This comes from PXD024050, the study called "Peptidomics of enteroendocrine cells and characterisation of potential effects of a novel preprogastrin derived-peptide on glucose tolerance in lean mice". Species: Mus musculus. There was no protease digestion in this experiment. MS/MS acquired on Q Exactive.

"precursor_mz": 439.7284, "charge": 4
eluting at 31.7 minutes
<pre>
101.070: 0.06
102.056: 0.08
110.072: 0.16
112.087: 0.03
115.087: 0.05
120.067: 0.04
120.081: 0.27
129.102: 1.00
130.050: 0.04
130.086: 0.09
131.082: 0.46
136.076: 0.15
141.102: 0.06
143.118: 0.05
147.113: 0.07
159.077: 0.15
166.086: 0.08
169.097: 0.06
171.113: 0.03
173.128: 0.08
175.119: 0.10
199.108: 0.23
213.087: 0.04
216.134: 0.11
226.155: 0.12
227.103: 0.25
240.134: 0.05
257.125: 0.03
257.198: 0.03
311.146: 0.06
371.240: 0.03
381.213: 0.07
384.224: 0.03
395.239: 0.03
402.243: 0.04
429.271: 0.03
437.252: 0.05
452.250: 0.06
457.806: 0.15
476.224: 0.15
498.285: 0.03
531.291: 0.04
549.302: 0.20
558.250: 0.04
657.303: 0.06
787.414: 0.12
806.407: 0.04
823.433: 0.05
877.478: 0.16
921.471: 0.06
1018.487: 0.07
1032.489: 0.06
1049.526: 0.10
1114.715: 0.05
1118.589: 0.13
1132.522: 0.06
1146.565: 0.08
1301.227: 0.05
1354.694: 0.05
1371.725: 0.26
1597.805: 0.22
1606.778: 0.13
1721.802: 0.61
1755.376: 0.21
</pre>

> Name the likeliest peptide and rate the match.
SAPEPKKPEENPASKF
Estimated confidence: confident

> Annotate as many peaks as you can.
131.082 → a(2)
120.081 → immonium F
1371.725 → y(12)
1597.805 → y(14)
549.302 → y(5)
159.077 → b(2)
166.086 → y(1)
1146.565 → y(10)
102.056 → immonium E
1018.487 → y(9)
381.213 → y(3)
452.250 → y(4)
1354.694 → y(12)-NH3
531.291 → y(5)-H2O
384.224 → int PASK

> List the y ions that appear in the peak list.
y1, y3, y4, y5, y9, y10, y12 and y14.

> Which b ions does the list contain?
b2.

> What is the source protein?
Eukaryotic translation initiation factor 4B (Eif4b, Q8BGD9), residues 572 to 587.

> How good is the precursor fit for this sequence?
Expected m/z 439.7283; deviation +0.3 ppm.